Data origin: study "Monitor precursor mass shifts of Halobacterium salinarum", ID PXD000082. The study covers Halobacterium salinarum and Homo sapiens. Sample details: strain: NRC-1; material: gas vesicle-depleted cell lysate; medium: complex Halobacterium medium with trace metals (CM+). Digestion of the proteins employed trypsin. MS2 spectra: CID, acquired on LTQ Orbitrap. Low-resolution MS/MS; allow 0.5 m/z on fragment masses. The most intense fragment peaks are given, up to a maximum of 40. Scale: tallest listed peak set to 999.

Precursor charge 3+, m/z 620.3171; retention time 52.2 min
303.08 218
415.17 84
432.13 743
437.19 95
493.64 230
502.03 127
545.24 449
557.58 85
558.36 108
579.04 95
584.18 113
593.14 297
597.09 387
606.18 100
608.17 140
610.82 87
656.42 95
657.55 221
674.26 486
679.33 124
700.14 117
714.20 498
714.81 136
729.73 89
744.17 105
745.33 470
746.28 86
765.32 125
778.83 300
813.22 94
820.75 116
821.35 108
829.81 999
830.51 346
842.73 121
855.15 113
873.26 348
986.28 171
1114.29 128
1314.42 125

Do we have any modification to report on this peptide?
No, nothing to report.

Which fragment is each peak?
303.08 (y2 +QR), 432.13 (y3 +E), 545.24 (y4 +I), 674.26 (y5 +E), 745.33 (y6 +A), 558.36 (y9++ +ELQ), 679.33 (y11++ +IE), 729.73 (y12++ +T), 765.32 (y13++ +A), 829.81 (y14++ +E), 502.03 (b5), 744.17 (b7 +IE), 1114.29 (b10 +ELQ), 557.58 (b10++), 593.14 (b11++ +A), 1314.42 (b12 +E), 657.55 (b12++), 714.20 (b13++ +I), 778.83 (b14++ +E), 842.73 (b15++ +Q), 820.75 (y14-H2O++), 597.09 (b6-H2O), 584.18 (b11-H2O++), 437.19 (b8++ or y7++), 493.64 (y8++ or b9++), 855.15 (y7-H2O or b8-H2O), 873.26 (y7 or b8), 986.28 (y8 or b9), 746.28 (y6 iso1)

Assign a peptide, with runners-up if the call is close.
  SIEATIEELQAEIEQR (prob. 99%)

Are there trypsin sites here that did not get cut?
None present.

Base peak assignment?
The signal at m/z 829.81 corresponds to y14++, namely the last 14 residues (EATIEELQAEIEQR), charge 2+.